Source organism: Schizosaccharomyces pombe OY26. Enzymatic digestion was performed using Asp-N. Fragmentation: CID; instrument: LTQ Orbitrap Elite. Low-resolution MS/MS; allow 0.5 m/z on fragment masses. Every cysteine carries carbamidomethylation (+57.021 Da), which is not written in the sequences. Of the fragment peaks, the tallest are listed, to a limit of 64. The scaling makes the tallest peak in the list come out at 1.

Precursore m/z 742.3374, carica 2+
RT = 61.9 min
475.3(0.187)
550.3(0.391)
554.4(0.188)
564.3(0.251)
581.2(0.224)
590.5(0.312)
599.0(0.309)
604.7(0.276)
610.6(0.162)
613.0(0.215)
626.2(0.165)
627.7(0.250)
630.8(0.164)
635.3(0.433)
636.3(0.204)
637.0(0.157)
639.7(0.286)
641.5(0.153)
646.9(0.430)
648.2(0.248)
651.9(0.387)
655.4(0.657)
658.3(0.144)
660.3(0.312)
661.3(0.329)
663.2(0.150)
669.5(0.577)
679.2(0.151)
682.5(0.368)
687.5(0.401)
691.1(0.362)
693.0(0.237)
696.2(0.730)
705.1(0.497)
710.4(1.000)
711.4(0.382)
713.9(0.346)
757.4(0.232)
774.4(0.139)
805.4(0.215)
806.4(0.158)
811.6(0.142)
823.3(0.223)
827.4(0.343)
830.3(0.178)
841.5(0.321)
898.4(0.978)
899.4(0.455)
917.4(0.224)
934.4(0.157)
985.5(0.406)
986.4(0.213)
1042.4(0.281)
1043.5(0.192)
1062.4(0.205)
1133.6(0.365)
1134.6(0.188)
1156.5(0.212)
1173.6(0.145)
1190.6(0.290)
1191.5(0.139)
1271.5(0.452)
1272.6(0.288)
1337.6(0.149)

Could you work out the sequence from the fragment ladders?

Precursor record: m/z 742.3374 | charge 2+ | neutral mass 1482.660 Da.

y-ion ladder, read starting at the C-terminus, from H2O plus a proton (19.018):
y ion 550.3: +531.3 = a gap, not read here
y ion 710.4: +160.1 = C(+57.02)
y ion 841.5: +131.1 = M
y ion 898.4: +56.9 = G
y ion 985.5: +87.1 = S
y ion 1042.4: +56.9 = G
y ion 1156.5: +114.1 = N
y ion 1271.5: +115.0 = D
From the end of the y ladder to the whole peptide (MH+): 212.2 = a gap (could be D + P, or L/I + V, in either order)

b series (read from the N-terminus; start 1.007, a proton):
b ion 774.4: +773.4 = a gap, not read here
b ion 934.4: +160.0 = C(+57.02)
b ion 1062.4: +128.0 = K/Q
b ion 1133.6: +71.2 = A
b ion 1190.6: +57.0 = G
b ion 1337.6: +147.0 = F
Interval from the last b ion to the full peptide (MH+ less H2O): 128.1 = a gap (could be K/Q, or A + G, in either order)

Partial sequence: [gap 212.2]DNGSGMC(K/Q)AGF[gap 128.1].

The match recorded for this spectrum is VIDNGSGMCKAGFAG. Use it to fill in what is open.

The gap of 212.2 is VI, calculated 212.152.
The gap of 128.1 is AG, calculated 128.059.
Calculated mass 1482.660 Da; observed 1482.660 Da.

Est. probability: 99%
Ion assignments: 550.3 -> y6; 669.5 -> b13^2; 693.0 -> y14^2; 705.1 -> b14^2; 710.4 -> y7; 711.4 -> y7 M+1; 757.4 -> b8-NH3; 774.4 -> b8; 841.5 -> y8; 898.4 -> y9; 899.4 -> y9 M+1; 917.4 -> b9-NH3; 934.4 -> b9; 985.5 -> y10; 986.4 -> y10 M+1; 1042.4 -> y11; 1043.5 -> y11 M+1; 1062.4 -> b10; 1133.6 -> b11; 1134.6 -> b11 M+1; 1156.5 -> y12; 1173.6 -> b12-NH3; 1190.6 -> b12; 1191.5 -> b12 M+1; 1271.5 -> y13; 1272.6 -> y13 M+1; 1337.6 -> b13